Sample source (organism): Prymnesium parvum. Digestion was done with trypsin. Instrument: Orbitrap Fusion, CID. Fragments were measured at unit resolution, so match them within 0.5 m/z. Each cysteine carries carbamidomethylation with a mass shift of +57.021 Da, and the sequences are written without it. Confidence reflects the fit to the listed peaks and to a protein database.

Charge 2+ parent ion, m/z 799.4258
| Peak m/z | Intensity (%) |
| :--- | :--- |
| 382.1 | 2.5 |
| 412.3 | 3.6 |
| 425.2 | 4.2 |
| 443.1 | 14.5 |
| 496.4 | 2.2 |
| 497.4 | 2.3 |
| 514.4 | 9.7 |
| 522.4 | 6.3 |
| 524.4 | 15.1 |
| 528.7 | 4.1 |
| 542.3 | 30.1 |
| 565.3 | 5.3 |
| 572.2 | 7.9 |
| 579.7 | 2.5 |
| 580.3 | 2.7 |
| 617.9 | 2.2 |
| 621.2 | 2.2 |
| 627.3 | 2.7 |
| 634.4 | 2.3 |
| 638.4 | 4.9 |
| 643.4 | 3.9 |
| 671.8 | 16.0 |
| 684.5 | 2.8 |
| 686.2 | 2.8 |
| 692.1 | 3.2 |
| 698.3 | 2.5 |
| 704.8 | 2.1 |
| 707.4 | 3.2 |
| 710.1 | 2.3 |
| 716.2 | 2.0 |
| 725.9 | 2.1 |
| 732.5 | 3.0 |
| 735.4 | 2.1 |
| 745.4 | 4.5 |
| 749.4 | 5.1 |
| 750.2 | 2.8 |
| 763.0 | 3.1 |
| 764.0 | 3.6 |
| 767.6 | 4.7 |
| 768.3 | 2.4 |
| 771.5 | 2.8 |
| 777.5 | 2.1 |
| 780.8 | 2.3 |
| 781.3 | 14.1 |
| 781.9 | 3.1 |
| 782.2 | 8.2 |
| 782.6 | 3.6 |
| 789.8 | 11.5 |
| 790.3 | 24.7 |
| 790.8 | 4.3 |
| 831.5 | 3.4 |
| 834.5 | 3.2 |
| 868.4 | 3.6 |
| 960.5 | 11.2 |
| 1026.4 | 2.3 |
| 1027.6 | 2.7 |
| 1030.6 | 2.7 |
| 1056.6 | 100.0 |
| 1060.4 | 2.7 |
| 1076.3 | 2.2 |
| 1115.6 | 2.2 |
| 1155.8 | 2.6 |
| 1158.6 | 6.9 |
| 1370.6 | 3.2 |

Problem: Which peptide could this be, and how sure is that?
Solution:
1. VETLVPQTSAPQATR [secure]

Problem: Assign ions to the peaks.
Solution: 572.2 (y_5), 643.4 (y_6), 831.5 (y_8), 1056.6 (y_10), 1155.8 (y_11), 443.1 (b_4), 542.3 (b_5), 767.6 (b_7), 868.4 (b_8), 425.2 (b_4-H2O), 524.4 (b_5-H2O), 749.4 (b_7-H2O), 514.4 (a_5), 790.3 (precursor-H2O++), 750.2 (b_7-H2O M+1)

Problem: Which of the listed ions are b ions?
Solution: b4, b5, b7 and b8.

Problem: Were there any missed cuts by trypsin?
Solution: No missed sites.